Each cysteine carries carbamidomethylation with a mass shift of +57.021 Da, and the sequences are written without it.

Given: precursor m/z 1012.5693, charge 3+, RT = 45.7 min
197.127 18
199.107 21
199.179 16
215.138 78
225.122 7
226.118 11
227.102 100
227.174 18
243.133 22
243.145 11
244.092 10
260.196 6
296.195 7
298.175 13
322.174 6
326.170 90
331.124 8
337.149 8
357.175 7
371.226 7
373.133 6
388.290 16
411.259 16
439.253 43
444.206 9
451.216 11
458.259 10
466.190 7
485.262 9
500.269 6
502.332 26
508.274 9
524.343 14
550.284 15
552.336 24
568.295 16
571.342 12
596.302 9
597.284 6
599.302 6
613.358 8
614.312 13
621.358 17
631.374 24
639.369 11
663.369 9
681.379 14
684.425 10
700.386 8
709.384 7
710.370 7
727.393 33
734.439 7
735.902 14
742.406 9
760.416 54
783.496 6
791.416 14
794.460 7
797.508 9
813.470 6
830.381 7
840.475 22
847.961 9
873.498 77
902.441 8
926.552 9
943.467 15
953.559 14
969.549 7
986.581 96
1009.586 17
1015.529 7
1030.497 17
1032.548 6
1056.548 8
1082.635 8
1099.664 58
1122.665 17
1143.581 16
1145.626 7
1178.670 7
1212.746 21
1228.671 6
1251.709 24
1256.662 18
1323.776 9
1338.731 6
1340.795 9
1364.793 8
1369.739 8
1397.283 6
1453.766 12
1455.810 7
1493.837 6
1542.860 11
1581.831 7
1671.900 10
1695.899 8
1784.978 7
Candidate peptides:
1. ELPEVLLSLKEIESDQLILIEENKIK	0.98
Error: -6.3 ppm | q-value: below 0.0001 | Precursor neutral mass: 3034.686 Da | Order taken from the database: E1-L2, P3-V5, S8-K10, S14-D15, I25-K26
What each peak is: 260.196: y2; 388.290: y3; 502.332: y4; 631.374: y5; 760.416: y6; 873.498: y7; 986.581: y8; 1099.664: y9; 1212.746: y10; 1340.795: y11; 1542.860: y13; 1671.900: y14; 1784.978: y15; 1397.283: y24^2; 243.133: b2; 568.295: b5; 681.379: b6; 794.460: b7; 1122.665: b10; 1251.709: b11; 1364.793: b12; 1493.837: b13; 1695.899: b15; 613.358: y5-H2O; 742.406: y6-H2O; 969.549: y8-NH3; 1082.635: y9-NH3; 1323.776: y11-NH3; 225.122: b2-H2O; 322.174: b3-H2O; 451.216: b4-H2O; 550.284: b5-H2O; 663.369: b6-H2O; 215.138: a2; 199.107: internal PE-CO; 199.179: internal LL-CO; 227.102: internal PE; 227.174: internal LL; 243.145: internal NK; 244.092: internal DQ; 326.170: internal PEV; 331.124: internal SDQ; 357.175: internal DQL; 371.226: internal LKE; 373.133: internal EEN; 439.253: internal LPEV; 444.206: internal SDQL; 458.259: internal SLKE; 500.269: internal KEIE; 552.336: internal PEVLL; 639.369: internal PEVLLS

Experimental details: The sample derives from Flavobacterium johnsoniae UW101. Recorded for this sample: strain: UW101; material: soluble fraction; extract: SDS-PAGE gel bands, trypsin digest. Digestion enzyme: trypsin. The experiment used Orbitrap Fusion Lumos as its mass spectrometer.